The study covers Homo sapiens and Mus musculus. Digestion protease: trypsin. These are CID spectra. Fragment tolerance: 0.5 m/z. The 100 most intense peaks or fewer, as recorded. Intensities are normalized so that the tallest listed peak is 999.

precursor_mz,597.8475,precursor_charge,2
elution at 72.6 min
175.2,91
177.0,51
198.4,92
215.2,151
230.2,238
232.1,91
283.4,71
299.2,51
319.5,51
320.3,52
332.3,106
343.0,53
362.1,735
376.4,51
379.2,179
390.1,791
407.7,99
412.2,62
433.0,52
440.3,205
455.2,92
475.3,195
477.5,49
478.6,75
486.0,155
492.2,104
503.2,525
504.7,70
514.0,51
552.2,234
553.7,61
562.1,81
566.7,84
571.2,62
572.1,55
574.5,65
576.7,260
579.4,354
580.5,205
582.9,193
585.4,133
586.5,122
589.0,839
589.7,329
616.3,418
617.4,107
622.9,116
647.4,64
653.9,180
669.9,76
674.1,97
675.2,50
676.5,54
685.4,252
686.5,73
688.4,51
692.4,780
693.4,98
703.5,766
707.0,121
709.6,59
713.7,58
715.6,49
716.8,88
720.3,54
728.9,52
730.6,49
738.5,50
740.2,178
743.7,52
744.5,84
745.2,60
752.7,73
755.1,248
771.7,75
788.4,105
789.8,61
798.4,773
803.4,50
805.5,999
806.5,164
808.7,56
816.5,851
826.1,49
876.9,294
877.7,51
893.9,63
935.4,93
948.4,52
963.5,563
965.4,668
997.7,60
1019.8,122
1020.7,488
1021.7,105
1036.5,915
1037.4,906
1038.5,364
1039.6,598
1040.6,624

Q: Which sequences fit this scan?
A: (tmt)-C(cam)IISIFGR
Confidence: near certain

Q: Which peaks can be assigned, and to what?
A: 805.5 is y7, 816.5 is b5, 589.0 is precursor-H2O^2, 390.1 is b1, 692.4 is y6, 798.4 is b5-H2O, 703.5 is b4, 362.1 is a1, 963.5 is b6, 503.2 is b2, 1020.7 is b7, 616.3 is b3, 579.4 is y5, 589.7 is precursor-NH3^2, 685.4 is b4-H2O, 475.3 is a2, 379.2 is y3, 806.5 is y7+i, 617.4 is b3+i, 788.4 is y7-NH3 or a5, 1021.7 is b7+i, 492.2 is y4, 693.4 is y6+i, 175.2 is y1, 232.1 is y2, 686.5 is b4-H2O+i

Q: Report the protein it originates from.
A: Protein 4.2 (Epb42, P49222, Mus musculus), residues 621 to 628.

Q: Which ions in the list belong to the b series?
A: b1, b2, b3, b4, b5, b6 and b7.

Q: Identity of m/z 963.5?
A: mz=963.5; ion=b6; description=the first 6 residues (CIISIF), charge 1+

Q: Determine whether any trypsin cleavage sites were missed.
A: None present.